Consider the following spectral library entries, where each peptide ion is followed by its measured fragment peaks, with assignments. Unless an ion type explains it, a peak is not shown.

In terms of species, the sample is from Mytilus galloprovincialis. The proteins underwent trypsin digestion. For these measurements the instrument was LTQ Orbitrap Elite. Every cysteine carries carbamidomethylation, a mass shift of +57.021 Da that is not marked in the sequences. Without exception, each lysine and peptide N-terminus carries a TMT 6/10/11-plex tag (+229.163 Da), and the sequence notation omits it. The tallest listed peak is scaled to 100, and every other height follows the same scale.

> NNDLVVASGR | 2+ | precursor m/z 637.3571
573.282:100 [b3]
230.170:73 [intact tag]
686.367:68 [b4]
785.434:56 [b5]
701.429:54 [y7]
1273.702:46 [precursor]
175.119:32 [y1]
158.092:19 [y1-NH3]
884.503:17 [b6]
489.278:15 [y5]
344.213:14 [b1]
215.114:14 [y2-NH3]
302.145:13 [y3-NH3]
588.345:12 [y6]
390.209:11 [y4]
343.160:10 [NDL internal]
458.255:10 [b2]
930.500:10 [y9]
319.172:9 [y3]
816.456:8 [y8]
232.140:8 [y2]
757.438:8 [a5]
373.183:7 [y4-NH3]
316.218:7 [a1]
112.087:6 [imm. R-NH3]
658.374:6 [a4]
556.254:6 [b3-NH3]
430.260:5 [a2]
913.471:4 [y9-NH3]
628.844:4 [precursor-NH3 2+]
472.252:4 [y5-NH3]
328.186:3 [DLV internal]
442.230:3 [NDLV internal]
768.410:3 [b5-NH3]
372.199:2 [y4-H2O]
Estimated confidence: confident

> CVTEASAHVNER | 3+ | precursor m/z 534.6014
110.071:100 [imm. H]
230.171:92 [intact tag]
517.273:76 [y4]
719.359:62 [b4]
390.202:48 [b1]
489.270:42 [b2]
175.119:39 [y1]
590.316:37 [b3]
654.332:34 [y5]
790.397:27 [b5]
418.206:26 [y3]
812.398:19 [y7]
362.207:17 [a1]
572.308:17 [b3-H2O]
877.430:16 [b6]
691.368:16 [a4]
461.273:16 [a2]
102.054:15 [imm. E]
725.372:15 [y6]
296.136:14 [SAH internal]
327.669:10 [y5 2+]
Estimated confidence: confident

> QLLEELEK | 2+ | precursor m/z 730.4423
230.170:100 [intact tag]
358.229:51 [b1]
376.276:29 [y1]
471.312:29 [b2]
330.234:28 [a1]
842.487:23 [b5]
713.439:15 [b4]
584.400:14 [b3]
747.446:14 [y4]
989.565:13 [y6]
618.403:13 [y3]
876.489:13 [y5]
505.318:11 [y2]
1102.642:11 [y7]
443.317:9 [a2]
955.564:9 [b6]
556.405:7 [a3]
685.446:6 [a4]
814.491:6 [a5]
372.177:4 [LEE internal]
Estimated confidence: confident

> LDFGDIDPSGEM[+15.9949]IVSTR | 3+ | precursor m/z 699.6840
777.397:100 [b5]
230.170:35 [intact tag]
931.489:31 [y9-CH4SO]
258.156:31 [y2-H2O]
458.281:30 [b2]
1028.536:26 [y10-CH4SO]
1005.512:18 [b7]
844.450:17 [y8-CH4SO]
343.256:12 [b1]
462.268:10 [y4]
175.120:10 [y1]
658.389:10 [y6-CH4SO]
120.081:10 [imm. F]
662.370:9 [b4]
224.104:8 [PSG-H2O internal]
363.201:7 [y3]
575.353:6 [y5]
577.361:6 [a3]
242.115:5 [PSG internal]
371.157:4 [PSGE internal]
Estimated confidence: confident